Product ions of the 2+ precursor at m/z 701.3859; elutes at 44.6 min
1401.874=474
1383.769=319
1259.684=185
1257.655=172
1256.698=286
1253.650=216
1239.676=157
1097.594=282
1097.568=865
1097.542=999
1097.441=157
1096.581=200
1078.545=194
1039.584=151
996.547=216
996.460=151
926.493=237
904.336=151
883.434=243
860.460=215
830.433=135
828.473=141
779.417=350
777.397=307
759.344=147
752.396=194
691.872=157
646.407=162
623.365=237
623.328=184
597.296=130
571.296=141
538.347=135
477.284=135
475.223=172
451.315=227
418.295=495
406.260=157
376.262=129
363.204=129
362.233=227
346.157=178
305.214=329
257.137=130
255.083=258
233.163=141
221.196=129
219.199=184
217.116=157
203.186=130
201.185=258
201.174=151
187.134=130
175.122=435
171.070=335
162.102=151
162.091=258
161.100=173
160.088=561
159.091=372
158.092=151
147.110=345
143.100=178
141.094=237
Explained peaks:
158.092: y1-17
175.122: y1
305.214: tag ion
363.204: y3
406.260: b1
752.396: y6
779.417: b4
883.434: y7
926.493: b5
1039.584: b6
Proposed peptide: (itraq8)-TLMEFITSR
Conf.: 90%
PTMs: an iTRAQ 8-plex tag on the N-terminus | Calculated monoisotopic mass: 1400.7640 Da | Mass error: -4.8 ppm | Intensity explained: 15% | Bonds covered: 7 of 8 | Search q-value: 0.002 | From protein: FRY like transcription coactivator (Fryl, F8VQ05) | Protein positions: 1753-1761

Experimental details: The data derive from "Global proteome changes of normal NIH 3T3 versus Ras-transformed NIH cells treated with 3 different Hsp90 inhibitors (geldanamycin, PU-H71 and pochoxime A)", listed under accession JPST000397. The sample analysed here came from Mus musculus. Conditions of this sample: material: cultured fibroblast cells; time: 24 h treatment; medium: DMEM with 10% fetal bovine serum; mixed in run: normal NIH-3T3 and Ras-transformed NIH-3T3 cells treated with vehicle (DMSO), geldanamycin, PU-H71 or pochoxime A. The digesting enzyme was trypsin. The instrument used was TripleTOF 5600.